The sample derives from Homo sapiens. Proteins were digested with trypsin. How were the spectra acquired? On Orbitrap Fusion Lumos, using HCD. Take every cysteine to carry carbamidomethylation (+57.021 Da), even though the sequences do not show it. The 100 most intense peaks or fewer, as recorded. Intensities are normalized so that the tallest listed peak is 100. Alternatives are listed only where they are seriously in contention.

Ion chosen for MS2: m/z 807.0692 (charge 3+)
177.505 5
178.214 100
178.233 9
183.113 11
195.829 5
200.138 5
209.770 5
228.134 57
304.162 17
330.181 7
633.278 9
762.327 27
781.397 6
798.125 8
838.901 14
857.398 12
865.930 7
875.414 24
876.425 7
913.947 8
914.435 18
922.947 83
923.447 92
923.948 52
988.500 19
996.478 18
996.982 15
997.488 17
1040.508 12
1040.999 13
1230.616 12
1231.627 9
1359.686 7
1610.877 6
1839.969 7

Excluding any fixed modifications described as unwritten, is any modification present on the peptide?
Yes. Reportable: a diglycine remnant of ubiquitin on K12.

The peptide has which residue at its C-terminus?
R (arginine).

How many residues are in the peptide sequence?
Its length is 20 residues.

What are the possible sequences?
LNISFPATGCQK[GG]LIEVDDER
Confidence: confident, 99%

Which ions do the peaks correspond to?
a2	200.138
b2	228.134
y2	304.162
y5	633.278
y6	762.327
y13^2+	838.901
y7-H2O	857.398
y7	875.414
y7 isotope	876.425
y15-H2O^2+	913.947
y15-NH3^2+	914.435
y15^2+	922.947
y15^2+ isotope	923.447
y15^2+ 2nd isotope	923.948
y8	988.500
y16^2+	996.478
y16^2+ isotope	996.982
y16^2+ 2nd isotope	997.488

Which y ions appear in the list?
y2, y5, y6, y7, y8, y13, y15 and y16.